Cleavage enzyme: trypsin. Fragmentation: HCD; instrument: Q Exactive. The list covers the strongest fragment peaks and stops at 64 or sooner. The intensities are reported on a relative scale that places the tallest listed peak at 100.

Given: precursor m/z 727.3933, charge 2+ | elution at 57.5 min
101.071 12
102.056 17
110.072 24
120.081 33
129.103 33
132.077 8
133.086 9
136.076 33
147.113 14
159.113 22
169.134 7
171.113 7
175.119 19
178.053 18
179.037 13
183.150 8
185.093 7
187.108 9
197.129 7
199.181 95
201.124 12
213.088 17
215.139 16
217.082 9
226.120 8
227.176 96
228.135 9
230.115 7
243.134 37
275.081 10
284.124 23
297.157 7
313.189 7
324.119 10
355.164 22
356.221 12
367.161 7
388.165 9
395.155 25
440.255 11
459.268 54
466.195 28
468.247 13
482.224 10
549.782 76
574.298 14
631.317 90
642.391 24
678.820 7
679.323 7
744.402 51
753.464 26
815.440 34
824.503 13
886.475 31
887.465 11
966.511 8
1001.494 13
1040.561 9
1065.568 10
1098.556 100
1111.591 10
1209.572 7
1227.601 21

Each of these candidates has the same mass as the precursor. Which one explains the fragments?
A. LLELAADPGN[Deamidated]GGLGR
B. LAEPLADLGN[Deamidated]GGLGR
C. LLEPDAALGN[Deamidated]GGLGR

The answer is C, LLEPDAALGN[Deamidated]GGLGR. Number of matched b and y ions: 9 for A, 5 for B and 13 for C.

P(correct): 0.99
Fragment matches: 102.056 is E immonium, 171.113 is internal LG, 175.119 is y1, 185.093 is internal PD-CO, 199.181 is a2, 213.088 is internal PD, 215.139 is internal LE-CO, 227.176 is b2, 228.135 is internal GGL, 243.134 is internal LE, 284.124 is internal PDA, 313.189 is internal AALG, 355.164 is internal PDAA, 356.221 is b3, 459.268 is y5, 468.247 is internal PDAAL, 549.782 is y12^2, 574.298 is y6, 631.317 is y7, 744.402 is y8, 815.440 is y9, 886.475 is y10, 1001.494 is y11, 1098.556 is y12, 1227.601 is y13